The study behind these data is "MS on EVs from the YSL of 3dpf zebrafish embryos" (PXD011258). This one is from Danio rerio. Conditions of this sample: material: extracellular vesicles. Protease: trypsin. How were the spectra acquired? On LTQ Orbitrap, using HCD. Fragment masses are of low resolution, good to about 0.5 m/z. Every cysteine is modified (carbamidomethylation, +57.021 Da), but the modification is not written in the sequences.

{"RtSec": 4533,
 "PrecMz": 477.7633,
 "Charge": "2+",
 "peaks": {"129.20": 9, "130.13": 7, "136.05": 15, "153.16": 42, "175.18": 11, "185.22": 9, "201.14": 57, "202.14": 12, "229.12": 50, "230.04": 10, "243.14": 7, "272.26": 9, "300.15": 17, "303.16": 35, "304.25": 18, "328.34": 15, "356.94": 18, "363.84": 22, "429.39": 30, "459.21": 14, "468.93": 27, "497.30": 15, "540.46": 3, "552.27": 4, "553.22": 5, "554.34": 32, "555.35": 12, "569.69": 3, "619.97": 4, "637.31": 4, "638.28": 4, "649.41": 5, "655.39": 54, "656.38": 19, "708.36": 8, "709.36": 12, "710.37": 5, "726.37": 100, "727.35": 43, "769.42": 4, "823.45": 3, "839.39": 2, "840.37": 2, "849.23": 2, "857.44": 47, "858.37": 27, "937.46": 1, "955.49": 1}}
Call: PMATGPKPR
Assignment confidence: firm
Mods: none | Calculated monoisotopic mass: 953.5117 Da | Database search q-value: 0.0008 | Cleavage: one end was not made by the enzyme
Ion assignments:
| m/z | ion |
|---|---|
| 175.18 | y1 |
| 272.26 | y2 |
| 497.30 | y4 |
| 554.34 | y5 |
| 655.39 | y6 |
| 328.34 | y6 2+ |
| 726.37 | y7 |
| 363.84 | y7 2+ |
| 857.44 | y8 |
| 429.39 | y8 2+ |
| 229.12 | b2 |
| 300.15 | b3 |
| 637.31 | y6-H2O |
| 708.36 | y7-H2O |
| 709.36 | y7-NH3 |
| 839.39 | y8-H2O |
| 201.14 | a2 |
| 468.93 | precursor-H2O 2+ |
| 656.38 | y6 isotope |
| 710.37 | y7-NH3 isotope |
| 727.35 | y7 isotope |
| 858.37 | y8 isotope |